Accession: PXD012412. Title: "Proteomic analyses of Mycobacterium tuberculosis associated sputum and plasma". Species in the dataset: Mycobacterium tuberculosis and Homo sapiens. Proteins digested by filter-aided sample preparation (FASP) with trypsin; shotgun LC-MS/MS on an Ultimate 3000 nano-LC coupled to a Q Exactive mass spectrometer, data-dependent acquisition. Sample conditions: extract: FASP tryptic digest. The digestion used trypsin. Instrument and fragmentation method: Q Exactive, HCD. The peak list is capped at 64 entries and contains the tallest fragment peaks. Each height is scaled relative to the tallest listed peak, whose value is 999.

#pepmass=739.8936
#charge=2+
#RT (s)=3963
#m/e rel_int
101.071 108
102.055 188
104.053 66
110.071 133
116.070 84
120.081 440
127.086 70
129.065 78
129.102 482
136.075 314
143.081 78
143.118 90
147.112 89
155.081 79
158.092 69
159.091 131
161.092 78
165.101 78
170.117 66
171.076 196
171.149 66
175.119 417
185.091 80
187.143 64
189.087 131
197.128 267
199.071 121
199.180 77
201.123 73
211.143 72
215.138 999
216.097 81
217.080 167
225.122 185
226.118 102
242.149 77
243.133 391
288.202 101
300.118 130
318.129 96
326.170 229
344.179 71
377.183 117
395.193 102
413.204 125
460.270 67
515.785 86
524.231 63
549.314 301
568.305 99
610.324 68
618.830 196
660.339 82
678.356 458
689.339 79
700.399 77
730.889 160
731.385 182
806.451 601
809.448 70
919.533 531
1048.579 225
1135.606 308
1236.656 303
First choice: ELTSELKENFIR
Est. probability: 99%
Chemical formula: C65H107N17O22; Matched intensity: 70%; Bonds covered: 9 of 11; Taxon: Homo sapiens; Neutral mass: 1477.773 Da; Residues the ladder does not order: E1-L2, N9-F10
Ions assigned:
a2	215.14
y6	806.45
y7	919.53
y5	678.36
Imm-F	120.08
y1	175.12
b2	243.13
y9	1135.61
y10	1236.66
y4	549.31
b3-H2O	326.17
y8	1048.58
int TS-H2O	171.08
y10 2+	618.83
a1	102.06
b2-H2O	225.12
precursor-NH3 2+	731.39
int SE	217.08
precursor-H2O 2+	730.89
int TS	189.09
int TSE-H2O	300.12
b4-H2O	413.20
int SE-H2O	199.07
y2	288.20
y9 2+	568.31
int TSE	318.13
y8-H2O 2+	515.79
y5-H2O	660.34
int TS-CO	161.09
b3	344.18
y1-NH3	158.09
y10-NH3 2+	610.32
y7 2+	460.27